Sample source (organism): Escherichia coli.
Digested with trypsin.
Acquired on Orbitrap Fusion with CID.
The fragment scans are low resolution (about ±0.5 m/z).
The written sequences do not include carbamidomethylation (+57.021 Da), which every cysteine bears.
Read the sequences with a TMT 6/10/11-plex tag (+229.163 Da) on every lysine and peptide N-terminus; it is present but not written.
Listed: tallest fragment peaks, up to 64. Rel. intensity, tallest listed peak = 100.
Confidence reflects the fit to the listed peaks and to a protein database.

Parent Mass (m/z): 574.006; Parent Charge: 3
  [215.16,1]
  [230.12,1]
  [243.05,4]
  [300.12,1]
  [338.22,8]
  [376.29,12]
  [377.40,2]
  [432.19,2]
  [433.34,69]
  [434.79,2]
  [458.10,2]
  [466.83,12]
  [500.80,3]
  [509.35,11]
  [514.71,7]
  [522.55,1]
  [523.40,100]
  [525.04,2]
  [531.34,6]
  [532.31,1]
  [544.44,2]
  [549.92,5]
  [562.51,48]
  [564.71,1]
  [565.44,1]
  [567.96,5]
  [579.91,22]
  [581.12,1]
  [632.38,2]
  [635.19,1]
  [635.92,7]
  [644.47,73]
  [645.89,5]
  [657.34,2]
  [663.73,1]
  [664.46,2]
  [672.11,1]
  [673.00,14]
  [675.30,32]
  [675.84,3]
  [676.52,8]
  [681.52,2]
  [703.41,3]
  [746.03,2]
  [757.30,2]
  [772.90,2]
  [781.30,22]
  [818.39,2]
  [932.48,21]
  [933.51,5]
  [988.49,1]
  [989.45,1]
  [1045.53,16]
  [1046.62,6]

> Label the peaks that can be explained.
376.29: y1 +K, 433.34: y2 +G, 562.51: y3 +E, 675.30: y4 +L, 338.22: y4^2, 509.35: y7^2 +DNI, 531.34: b3 +TTV, 632.38: b4 +T, 703.41: b5 +A, 818.39: b6 +D, 932.48: b7 +N, 466.83: b7^2, 1045.53: b8 +I, 523.40: b8^2, 579.91: b9^2 +L, 644.47: b10^2 +E, 673.00: b11^2 +G, 567.96: p-18^3, 377.40: y1 M+1, 532.31: b3 M+1, 933.51: b7 M+1, 1046.62: b8 M+1

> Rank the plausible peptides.
1) TTVTADNILEGK, probability 99%

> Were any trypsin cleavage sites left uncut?
No.